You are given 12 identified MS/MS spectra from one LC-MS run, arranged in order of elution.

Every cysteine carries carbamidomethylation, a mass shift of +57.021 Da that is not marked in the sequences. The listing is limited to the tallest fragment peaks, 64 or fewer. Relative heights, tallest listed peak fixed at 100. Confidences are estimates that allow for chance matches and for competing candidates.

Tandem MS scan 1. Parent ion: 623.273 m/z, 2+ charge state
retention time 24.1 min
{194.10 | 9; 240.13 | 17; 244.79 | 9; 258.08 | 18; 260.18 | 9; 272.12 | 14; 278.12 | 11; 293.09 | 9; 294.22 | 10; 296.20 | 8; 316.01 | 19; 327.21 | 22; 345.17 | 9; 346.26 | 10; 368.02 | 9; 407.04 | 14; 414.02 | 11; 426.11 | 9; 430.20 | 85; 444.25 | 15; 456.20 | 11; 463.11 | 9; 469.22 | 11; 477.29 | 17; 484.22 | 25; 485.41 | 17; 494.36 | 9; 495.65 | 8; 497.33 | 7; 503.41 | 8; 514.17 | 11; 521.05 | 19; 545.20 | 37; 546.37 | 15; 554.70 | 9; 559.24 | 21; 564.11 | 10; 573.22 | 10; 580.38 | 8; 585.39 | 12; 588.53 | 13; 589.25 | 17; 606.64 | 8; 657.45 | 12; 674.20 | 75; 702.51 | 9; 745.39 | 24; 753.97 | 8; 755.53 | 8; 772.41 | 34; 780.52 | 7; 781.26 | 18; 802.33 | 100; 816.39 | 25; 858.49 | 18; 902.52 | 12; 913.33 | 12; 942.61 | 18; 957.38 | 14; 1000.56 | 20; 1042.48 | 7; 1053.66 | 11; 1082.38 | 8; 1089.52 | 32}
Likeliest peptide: ADEQGAEDPTGR (prob. 99%)
PTMs: none | Formula: C48H76N16O23 | Residues the ladder does not order: A1-E3, T10-R12
Fragment assignments:
316.01  b3+
426.11  b4-H2O+
430.20  y4+
444.25  b4+
484.22  b5-NH3+
545.20  y5+
546.37  y5+ 13C
674.20  y6+
745.39  y7+
802.33  y8+
816.39  b8+
913.33  b9+
1042.48  y10-NH3+

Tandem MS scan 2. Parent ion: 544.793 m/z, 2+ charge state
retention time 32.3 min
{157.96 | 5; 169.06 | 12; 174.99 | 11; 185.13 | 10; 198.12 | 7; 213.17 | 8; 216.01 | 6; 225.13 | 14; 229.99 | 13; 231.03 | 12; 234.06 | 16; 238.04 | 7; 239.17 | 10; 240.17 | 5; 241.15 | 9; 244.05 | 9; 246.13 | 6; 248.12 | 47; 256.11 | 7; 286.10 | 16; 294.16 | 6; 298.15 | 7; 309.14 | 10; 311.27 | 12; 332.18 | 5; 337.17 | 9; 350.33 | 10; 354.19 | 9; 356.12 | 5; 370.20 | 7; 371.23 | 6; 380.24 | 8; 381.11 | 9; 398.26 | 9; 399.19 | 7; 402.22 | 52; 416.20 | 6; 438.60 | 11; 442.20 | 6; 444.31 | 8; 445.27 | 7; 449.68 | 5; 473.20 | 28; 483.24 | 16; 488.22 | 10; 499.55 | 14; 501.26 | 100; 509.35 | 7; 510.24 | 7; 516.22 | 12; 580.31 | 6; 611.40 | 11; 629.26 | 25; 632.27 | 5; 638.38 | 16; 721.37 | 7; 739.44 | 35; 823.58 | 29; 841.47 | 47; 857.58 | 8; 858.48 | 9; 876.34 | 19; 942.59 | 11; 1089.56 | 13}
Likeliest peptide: IVHTFQDTK (prob. 99%)
PTMs: none | Formula: C49H77N13O15 | Residues the ladder does not order: Q6-D7
Fragment assignments:
185.13  a2+
213.17  b2+
246.13  y4++
248.12  y2+
332.18  b3-H2O+
350.33  b3+
370.20  y6++
488.22  y8++
580.31  b5-H2O+
638.38  y5+
721.37  y6-H2O+
739.44  y6+
841.47  b7+
858.48  y7-H2O+
876.34  y7+
942.59  b8+

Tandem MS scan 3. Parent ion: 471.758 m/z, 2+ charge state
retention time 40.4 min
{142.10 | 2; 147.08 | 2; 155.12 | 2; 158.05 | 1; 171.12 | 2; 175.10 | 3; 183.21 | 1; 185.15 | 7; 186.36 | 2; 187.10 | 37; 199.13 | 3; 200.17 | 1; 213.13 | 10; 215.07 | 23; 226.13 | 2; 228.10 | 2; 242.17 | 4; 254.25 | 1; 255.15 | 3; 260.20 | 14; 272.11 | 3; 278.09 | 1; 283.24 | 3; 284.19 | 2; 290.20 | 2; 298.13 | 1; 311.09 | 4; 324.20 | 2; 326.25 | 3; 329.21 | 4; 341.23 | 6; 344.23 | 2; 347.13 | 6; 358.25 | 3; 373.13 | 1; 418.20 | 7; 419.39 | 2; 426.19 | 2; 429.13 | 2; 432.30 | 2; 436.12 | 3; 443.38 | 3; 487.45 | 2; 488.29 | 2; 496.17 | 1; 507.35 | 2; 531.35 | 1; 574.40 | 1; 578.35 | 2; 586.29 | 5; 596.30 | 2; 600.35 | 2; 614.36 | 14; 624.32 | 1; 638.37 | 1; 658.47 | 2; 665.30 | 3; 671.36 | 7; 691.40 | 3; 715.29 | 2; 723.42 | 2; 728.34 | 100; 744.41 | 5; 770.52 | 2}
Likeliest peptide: TLGGPVAGDR (prob. 99%)
PTMs: none | Formula: C39H67N13O14 | Species: Leishmania donovani | Residues the ladder does not order: T1-L2, G8-D9
Fragment assignments:
175.10  y1+
187.10  a2+
215.07  b2+
311.09  b4-H2O+
329.21  b4+
347.13  y3+
418.20  y4+
419.39  y4+ 13C
426.19  b5+
578.35  b7-H2O+
614.36  y6+
671.36  y7+
728.34  y8+

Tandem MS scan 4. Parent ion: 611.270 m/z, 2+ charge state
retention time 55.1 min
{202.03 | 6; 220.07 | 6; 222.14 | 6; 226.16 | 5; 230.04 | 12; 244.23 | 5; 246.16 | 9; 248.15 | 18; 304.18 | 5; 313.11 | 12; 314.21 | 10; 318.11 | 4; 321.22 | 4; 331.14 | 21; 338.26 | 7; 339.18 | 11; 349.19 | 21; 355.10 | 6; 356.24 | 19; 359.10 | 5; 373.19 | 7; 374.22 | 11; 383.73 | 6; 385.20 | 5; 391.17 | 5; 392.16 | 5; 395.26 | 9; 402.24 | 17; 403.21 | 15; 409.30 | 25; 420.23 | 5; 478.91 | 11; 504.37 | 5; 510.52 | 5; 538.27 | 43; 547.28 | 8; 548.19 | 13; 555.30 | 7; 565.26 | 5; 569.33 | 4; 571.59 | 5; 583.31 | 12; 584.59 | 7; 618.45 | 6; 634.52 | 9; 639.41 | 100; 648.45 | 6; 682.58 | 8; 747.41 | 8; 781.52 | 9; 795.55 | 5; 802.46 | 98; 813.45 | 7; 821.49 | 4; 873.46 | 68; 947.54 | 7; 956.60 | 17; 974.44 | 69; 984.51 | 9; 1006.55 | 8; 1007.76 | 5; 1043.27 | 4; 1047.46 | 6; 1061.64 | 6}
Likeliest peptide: CSTAYTEYAR (prob. 99%)
PTMs: only the fixed ones | Formula: C51H76N14O19S | Residues the ladder does not order: none
Fragment assignments:
220.07  a2+
230.04  b2-H2O+
246.16  y2+
248.15  b2+
321.22  a3+
331.14  b3-H2O+
349.19  b3+
402.24  b4-H2O+
409.30  y3+
420.23  b4+
478.91  y8-H2O++
538.27  y4+
555.30  a5+
565.26  b5-H2O+
583.31  b5+
639.41  y5+
802.46  y6+
813.45  b7+
873.46  y7+
956.60  y8-H2O+
974.44  y8+
1047.46  b9+
1061.64  y9+

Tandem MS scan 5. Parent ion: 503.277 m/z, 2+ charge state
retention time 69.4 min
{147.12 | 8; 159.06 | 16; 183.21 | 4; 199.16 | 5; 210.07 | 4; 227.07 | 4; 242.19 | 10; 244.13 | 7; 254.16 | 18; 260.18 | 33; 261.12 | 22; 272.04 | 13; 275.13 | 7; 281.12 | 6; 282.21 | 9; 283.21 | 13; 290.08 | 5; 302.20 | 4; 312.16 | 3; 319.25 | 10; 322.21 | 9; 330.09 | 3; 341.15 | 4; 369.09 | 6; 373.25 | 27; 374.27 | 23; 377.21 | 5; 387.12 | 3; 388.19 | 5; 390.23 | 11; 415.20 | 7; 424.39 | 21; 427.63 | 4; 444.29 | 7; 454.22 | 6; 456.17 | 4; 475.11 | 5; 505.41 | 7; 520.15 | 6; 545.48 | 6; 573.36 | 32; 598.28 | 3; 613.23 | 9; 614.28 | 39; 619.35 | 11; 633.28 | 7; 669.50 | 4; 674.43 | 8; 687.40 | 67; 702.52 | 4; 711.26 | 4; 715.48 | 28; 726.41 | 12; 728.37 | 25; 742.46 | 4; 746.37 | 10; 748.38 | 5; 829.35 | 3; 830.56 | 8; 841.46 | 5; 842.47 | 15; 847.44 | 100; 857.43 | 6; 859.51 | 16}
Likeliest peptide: SACNSLLLK (prob. 99%)
PTMs: only the fixed ones | Formula: C42H76N12O14S | Residues the ladder does not order: S1-A2
Fragment assignments:
147.12  y1+
159.06  b2+
242.19  y2-H2O+
260.18  y2+
373.25  y3+
424.39  y7++
520.15  b5+
573.36  y5+
633.28  b6+
669.50  y6-H2O+
687.40  y6+
728.37  b7-H2O+
746.37  b7+
829.35  y7-H2O+
841.46  b8-H2O+
842.47  b8-NH3+
847.44  y7+
859.51  b8+

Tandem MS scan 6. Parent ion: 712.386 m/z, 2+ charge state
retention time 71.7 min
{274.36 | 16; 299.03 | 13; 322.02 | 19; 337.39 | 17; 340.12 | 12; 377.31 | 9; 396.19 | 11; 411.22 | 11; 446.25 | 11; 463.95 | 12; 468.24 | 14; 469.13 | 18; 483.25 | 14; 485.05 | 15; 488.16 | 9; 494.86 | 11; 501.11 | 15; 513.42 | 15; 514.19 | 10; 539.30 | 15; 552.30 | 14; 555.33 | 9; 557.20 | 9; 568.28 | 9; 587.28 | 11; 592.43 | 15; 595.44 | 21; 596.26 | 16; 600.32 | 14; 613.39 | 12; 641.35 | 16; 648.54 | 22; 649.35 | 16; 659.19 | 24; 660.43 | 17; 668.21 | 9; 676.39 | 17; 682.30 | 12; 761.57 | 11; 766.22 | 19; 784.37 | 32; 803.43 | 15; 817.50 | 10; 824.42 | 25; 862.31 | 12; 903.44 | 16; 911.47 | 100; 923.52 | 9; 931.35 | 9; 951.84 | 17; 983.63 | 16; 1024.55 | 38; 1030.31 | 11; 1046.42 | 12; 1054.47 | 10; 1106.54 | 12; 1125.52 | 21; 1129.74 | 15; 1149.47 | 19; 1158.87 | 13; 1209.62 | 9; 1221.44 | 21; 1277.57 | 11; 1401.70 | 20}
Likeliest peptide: AAGVTISDSPAHLGK (prob. 99%)
PTMs: none | Formula: C61H102N18O21 | Residues the ladder does not order: G3-V4, D8-G14
Fragment assignments:
299.03  b4+
513.42  b6+
600.32  b7+
641.35  y13++
784.37  b9-H2O+
824.42  y8+
911.47  y9+
1024.55  y10+
1125.52  y11+
1277.57  b14+

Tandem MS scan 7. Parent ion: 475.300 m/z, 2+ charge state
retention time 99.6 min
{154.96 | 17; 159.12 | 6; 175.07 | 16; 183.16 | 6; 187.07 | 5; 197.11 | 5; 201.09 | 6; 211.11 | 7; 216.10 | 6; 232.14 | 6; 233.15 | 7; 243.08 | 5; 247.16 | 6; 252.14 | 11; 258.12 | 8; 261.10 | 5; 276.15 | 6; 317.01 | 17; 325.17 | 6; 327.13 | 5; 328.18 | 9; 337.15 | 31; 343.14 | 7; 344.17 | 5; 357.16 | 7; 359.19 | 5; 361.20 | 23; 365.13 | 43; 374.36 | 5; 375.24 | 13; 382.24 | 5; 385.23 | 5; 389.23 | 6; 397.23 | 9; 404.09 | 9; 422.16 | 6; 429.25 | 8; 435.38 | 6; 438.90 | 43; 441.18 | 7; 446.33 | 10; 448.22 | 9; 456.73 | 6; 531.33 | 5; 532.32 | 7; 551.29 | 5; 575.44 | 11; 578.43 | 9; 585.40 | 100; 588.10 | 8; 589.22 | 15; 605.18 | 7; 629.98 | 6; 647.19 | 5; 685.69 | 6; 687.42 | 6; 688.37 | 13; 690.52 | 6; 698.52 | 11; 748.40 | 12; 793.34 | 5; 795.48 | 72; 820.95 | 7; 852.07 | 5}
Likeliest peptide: GPPLPVTLR (prob. 99%)
PTMs: none | Formula: C44H76N12O11 | Species: Leishmania donovani | Residues the ladder does not order: G1-P2, P5-V6, T7-L8
Fragment assignments:
154.96  b2+
175.07  y1+
252.14  b3+
365.13  b4+
389.23  y3+
585.40  y5+
698.52  y6+
795.48  y7+

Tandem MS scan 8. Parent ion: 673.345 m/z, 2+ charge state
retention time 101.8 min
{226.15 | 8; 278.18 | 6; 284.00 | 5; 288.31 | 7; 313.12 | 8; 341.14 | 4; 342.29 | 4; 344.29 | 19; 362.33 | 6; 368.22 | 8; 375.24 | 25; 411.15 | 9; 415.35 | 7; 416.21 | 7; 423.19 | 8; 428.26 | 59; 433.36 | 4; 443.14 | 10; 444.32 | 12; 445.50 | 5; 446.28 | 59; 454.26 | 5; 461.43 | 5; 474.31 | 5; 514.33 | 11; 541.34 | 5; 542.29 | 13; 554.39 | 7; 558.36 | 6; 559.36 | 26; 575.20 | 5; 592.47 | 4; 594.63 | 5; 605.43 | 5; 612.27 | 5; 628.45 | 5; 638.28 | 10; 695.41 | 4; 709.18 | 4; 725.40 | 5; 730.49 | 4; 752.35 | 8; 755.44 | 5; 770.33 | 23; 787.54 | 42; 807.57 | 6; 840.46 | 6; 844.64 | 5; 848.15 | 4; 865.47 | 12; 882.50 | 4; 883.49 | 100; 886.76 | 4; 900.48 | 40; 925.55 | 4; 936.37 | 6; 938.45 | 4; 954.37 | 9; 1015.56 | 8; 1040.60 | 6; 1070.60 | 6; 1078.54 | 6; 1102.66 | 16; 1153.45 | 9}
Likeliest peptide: QDSDLNNLASIR (prob. 99%)
PTMs: none | Formula: C54H92N18O22 | Residues the ladder does not order: Q1-D2, D4-L5, N6-A9, I11-R12
Fragment assignments:
226.15  b2-H2O+
288.31  y2+
313.12  b3-H2O+
375.24  y3+
428.26  b4-H2O+
446.28  y4+ or b4+
542.29  b5-NH3+
559.36  y5+ or b5+
770.33  b7-NH3+
787.54  y7+
883.49  b8-NH3+ or y8-NH3+
900.48  y8+ or b8+
954.37  b9-NH3+
1015.56  y9+
1040.60  b10-H2O+
1102.66  y10+
1153.45  b11-H2O+

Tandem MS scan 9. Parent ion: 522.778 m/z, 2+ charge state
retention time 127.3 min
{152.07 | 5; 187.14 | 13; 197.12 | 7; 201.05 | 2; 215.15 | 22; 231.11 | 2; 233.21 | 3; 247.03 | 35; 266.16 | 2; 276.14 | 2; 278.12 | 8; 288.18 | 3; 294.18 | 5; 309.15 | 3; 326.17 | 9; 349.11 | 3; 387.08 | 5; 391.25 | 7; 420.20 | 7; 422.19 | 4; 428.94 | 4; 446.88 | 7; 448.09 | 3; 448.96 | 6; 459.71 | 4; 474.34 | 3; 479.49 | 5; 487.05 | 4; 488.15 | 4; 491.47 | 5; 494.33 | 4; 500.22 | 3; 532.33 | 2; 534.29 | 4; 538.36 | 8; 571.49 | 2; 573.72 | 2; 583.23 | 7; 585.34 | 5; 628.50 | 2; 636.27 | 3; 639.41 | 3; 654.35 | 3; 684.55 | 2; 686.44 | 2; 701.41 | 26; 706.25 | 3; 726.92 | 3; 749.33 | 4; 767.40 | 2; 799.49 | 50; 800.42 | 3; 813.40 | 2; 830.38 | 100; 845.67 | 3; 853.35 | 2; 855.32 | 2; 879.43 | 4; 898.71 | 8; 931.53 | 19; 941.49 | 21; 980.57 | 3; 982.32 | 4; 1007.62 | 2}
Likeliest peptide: LTEYFLMK (prob. 99%)
PTMs: none | Formula: C50H77N9O13S | Residues the ladder does not order: M7-K8
Fragment assignments:
187.14  a2+
197.12  b2-H2O+
215.15  b2+
278.12  y2+
326.17  b3-H2O+
391.25  y3+
538.36  y4+
636.27  b5-H2O+
654.35  b5+
701.41  y5+
749.33  b6-H2O+
767.40  b6+
813.40  y6-NH3+
830.38  y6+
931.53  y7+

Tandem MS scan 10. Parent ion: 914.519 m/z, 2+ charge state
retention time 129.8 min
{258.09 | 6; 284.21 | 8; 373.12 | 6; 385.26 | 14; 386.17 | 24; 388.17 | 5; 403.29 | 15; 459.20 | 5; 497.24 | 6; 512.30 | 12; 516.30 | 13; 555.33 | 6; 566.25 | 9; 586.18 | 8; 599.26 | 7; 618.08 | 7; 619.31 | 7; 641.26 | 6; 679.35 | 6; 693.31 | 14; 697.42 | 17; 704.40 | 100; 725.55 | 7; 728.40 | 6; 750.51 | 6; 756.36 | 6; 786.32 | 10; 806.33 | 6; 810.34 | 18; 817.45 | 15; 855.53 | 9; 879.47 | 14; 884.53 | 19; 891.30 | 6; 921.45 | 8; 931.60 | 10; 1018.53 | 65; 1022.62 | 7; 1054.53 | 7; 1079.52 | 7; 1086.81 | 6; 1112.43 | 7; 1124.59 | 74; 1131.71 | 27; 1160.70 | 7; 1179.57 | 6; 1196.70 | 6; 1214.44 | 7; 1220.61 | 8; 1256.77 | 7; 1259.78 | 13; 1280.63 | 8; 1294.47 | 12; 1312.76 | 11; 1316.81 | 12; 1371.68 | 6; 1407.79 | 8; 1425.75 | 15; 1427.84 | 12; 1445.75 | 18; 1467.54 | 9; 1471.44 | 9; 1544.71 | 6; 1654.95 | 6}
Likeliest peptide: LVAVEGQLSNISTLQQK (prob. 99%)
PTMs: none | Formula: C79H138N22O27 | Species: Leishmania donovani | Residues the ladder does not order: L1-A3, S12-T13, Q15-K17
Fragment assignments:
258.09  y2-NH3+
284.21  b3+
385.26  y3-H2O+
386.17  y3-NH3+
403.29  y3+
512.30  b5+
516.30  y4+
566.25  y10++
599.26  y5-H2O+
679.35  b7-H2O+
697.42  b7+
704.40  y6+
810.34  b8+
817.45  y7+
879.47  b9-H2O+
931.60  y8+
1018.53  y9+
1124.59  b11+
1131.71  y10+
1259.78  y11+
1312.76  b13+
1316.81  y12+
1407.79  b14-H2O+
1425.75  b14+
1427.84  y13-H2O+
1445.75  y13+
1544.71  y14+

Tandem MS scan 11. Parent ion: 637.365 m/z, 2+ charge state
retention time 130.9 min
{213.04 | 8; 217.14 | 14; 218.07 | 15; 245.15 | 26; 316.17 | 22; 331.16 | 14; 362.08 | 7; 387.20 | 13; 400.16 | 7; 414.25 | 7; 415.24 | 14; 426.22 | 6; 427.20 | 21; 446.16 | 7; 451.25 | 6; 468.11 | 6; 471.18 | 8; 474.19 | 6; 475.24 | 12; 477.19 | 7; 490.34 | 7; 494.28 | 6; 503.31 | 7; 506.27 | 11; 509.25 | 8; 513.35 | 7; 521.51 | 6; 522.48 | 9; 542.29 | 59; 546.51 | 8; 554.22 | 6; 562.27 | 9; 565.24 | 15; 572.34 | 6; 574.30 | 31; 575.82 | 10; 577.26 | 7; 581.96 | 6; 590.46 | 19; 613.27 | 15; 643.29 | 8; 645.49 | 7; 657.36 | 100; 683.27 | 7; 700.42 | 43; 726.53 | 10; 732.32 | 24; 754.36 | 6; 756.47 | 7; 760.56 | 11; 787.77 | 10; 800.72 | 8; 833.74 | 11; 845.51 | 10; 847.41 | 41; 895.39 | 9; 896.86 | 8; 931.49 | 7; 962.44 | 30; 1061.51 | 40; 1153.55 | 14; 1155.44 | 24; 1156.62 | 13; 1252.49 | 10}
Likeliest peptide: VLVDFSAPNIAK (prob. 99%)
PTMs: none | Formula: C59H96N14O17 | Residues the ladder does not order: V1-L2, P8-N9, A11-K12
Fragment assignments:
213.04  b2+
218.07  y2+
331.16  y3+
427.20  b4+
542.29  y5+
574.30  b5+
613.27  y6+
643.29  b6-H2O+
683.27  y7-NH3+
700.42  y7+
732.32  b7+
847.41  y8+
962.44  y9+
1061.51  y10+

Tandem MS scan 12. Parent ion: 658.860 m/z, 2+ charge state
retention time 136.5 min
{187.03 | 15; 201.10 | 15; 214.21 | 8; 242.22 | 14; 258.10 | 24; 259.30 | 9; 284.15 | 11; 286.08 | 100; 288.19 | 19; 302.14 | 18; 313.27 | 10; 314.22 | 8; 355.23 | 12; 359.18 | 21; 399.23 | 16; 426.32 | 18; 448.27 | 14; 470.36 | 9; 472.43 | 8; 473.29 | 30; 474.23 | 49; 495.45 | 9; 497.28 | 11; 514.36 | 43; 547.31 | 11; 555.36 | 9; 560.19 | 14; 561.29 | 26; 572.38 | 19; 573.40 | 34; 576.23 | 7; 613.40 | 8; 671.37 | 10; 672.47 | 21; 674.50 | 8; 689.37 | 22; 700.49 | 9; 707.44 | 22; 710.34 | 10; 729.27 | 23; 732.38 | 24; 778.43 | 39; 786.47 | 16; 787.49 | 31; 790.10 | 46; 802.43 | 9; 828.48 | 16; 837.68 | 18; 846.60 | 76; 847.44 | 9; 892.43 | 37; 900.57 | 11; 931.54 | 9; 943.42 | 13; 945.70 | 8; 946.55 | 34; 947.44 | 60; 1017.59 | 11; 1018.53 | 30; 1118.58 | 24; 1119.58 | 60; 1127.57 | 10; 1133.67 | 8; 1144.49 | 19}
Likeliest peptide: ALGAIIAMYEHK (prob. 90%)
PTMs: none | Formula: C60H97N15O16S | Species: Leishmania donovani | Residues the ladder does not order: A1-G3, Y9-E10, H11-K12
Fragment assignments:
214.21  a3+
242.22  b3+
284.15  y2+
313.27  b4+
426.32  b5+
576.23  y4+
689.37  y5-H2O+
707.44  y5+
778.43  y6+

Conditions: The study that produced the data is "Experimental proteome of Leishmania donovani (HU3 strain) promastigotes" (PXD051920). This one is from Leishmania donovani. Conditions of this sample: strain: HU3; material: promastigote cells; time: mid-logarithmic growth phase; medium: RPMI with 10% fetal bovine serum and hemin. Proteins were subjected to digestion with trypsin. Analysis was carried out on LTQ Orbitrap Velos. Expect fragment mass errors of up to 0.5 m/z.